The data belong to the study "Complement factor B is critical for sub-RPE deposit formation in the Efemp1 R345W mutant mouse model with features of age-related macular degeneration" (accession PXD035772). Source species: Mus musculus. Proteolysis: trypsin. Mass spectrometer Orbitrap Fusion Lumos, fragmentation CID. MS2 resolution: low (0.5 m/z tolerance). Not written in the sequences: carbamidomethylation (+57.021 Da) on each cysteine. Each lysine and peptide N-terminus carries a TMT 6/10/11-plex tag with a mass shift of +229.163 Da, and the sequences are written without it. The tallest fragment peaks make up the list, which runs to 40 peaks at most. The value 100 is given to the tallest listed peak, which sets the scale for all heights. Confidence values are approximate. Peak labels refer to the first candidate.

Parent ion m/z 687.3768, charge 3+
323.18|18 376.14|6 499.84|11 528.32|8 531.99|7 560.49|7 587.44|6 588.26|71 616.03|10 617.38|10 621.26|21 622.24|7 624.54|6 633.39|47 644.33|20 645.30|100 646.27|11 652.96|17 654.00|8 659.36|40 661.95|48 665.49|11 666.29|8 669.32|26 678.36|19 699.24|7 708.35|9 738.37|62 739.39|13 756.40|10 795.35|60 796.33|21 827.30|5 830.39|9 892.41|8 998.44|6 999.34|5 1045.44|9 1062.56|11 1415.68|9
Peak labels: y1 376.14, y4 645.30, y4(2+) 323.18, y6 830.39, y8 998.44, y8(2+) 499.84, y11(2+) 633.39, y12(2+) 661.95, b6 738.37, b8 892.41, b10 1062.56, b10(2+) 531.99, b12(2+) 616.03, b13(2+) 644.33, b14 1415.68, b14(2+) 708.35, y5-17 756.40, y12-18(2+) 652.96, b14-18(2+) 699.24, b7 or y15(2+) 795.35, y4 M+1 646.27, b6 M+1 739.39
First choice: GP(ox)AGPIGPP(ox)GPAGQPGDK (confidence 0.25); else GPAGP(ox)IGPP(ox)GPAGQPGDK (confidence 0.10)
Measured neutral mass: 2059.109 Da